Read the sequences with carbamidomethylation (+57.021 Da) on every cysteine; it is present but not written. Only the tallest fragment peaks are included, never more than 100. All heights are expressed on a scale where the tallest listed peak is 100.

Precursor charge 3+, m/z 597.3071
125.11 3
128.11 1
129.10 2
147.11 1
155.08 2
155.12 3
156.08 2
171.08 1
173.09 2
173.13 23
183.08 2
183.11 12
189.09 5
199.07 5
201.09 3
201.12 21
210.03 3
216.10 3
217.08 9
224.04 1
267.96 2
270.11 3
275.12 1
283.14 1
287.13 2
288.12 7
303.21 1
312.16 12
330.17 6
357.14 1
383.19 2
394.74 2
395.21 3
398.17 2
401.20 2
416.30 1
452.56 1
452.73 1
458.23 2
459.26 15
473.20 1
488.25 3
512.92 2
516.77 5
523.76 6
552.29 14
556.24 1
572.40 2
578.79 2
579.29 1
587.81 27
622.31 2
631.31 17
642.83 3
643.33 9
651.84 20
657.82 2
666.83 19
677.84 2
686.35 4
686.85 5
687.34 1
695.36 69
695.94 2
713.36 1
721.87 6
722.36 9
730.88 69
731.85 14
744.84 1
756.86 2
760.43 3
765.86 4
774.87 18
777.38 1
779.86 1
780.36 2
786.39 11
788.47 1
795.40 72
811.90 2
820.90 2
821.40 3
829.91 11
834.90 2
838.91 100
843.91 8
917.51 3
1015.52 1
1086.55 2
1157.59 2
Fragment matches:
838.91 y15^2
795.40 y14^2
695.36 y12^2
730.88 y13^2
587.81 y10^2
173.13 a2
201.12 b2
651.84 y11^2
459.26 y7^2
552.29 y9^2
312.16 b3-H2O
183.11 b2-H2O
829.91 y15-H2O^2
786.39 y14-H2O^2
722.36 y13-NH3^2
643.33 y11-NH3^2
217.08 internal SE
288.12 internal SEA
721.87 y13-H2O^2
330.17 b3
199.07 internal SE-H2O
686.85 y12-NH3^2
516.77 y8^2
189.09 internal SE-CO
686.35 y12-H2O^2
917.51 y7
642.83 y11-H2O^2
201.09 internal EA
216.10 internal SQ
270.11 internal SEA-H2O
173.09 internal EA-CO
287.13 internal ASQ
401.20 b4
183.08 internal EA-H2O
572.40 y4
1157.59 y10-NH3
1086.55 y9-NH3
394.74 y6^2
383.19 b4-H2O
129.10 y1-H2O
788.47 y6
1015.52 y8-NH3
416.30 y3
147.11 y1
303.21 y2
Peptide: LSEASQAADESERIRK, 0.99
Molecular formula: C72H124N24O29
Theoretical neutral mass: 1788.8966 Da
Error: +1.6 ppm
Matched intensity: 79%
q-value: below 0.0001
Stretches of unproven order: S11-E12

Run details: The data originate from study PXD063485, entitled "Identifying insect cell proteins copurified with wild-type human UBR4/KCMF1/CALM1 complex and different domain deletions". Sample origin: Trichoplusia ni. The sample: strain: High Five cells; material: purified recombinant human UBR4/KCMF1/CALM1 complex with copurified insect proteins; extract: HisTrap affinity and size-exclusion purification. Peptides were produced with trypsin as the protease. Run on Orbitrap Exploris 480, fragmented with HCD.